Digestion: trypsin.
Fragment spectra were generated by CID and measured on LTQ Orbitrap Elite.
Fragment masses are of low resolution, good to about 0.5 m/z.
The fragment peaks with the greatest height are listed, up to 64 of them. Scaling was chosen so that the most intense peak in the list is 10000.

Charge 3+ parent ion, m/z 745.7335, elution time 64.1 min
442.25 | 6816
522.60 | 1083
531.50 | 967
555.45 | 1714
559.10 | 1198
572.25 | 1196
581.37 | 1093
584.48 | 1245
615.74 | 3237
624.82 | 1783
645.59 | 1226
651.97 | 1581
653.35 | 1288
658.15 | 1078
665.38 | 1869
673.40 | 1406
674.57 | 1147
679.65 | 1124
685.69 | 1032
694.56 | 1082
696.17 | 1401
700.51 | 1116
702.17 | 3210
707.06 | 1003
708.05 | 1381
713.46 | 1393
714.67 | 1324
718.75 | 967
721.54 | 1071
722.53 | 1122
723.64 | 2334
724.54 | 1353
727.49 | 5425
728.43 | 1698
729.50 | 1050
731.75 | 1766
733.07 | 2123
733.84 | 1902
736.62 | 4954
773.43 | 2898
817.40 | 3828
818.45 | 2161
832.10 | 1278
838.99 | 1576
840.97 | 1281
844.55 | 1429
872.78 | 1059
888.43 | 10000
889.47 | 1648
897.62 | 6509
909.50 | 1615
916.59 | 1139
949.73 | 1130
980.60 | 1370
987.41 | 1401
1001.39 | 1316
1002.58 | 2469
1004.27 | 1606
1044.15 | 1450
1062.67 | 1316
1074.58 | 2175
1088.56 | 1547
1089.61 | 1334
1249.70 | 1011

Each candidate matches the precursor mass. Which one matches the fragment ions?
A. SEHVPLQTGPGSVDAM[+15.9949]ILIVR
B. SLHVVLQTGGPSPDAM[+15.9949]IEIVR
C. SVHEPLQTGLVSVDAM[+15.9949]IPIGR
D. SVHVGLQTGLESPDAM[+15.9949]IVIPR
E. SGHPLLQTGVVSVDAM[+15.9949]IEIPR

Answer: C, SVHEPLQTGLVSVDAM[+15.9949]IPIGR. Matched b and y ions by option: 4 for A, 6 for B, 18 for C, 4 for D and 6 for E.

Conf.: 99%
Annotated peaks:
| m/z | ion |
|---|---|
| 888.43 | y_8 |
| 442.25 | y_4 |
| 897.62 | b_17 2+ |
| 615.74 | b_12-H2O 2+ |
| 773.43 | y_7 |
| 1002.58 | b_19 2+ |
| 1074.58 | y_10 or y_20 2+ |
| 624.82 | b_12 2+ |
| 555.45 | y_5 |
| 889.47 | y_8 13C |
| 987.41 | y_9 |
| 840.97 | b_16 2+ |
| 832.10 | b_16-H2O 2+ |
| 581.37 | b_11 2+ |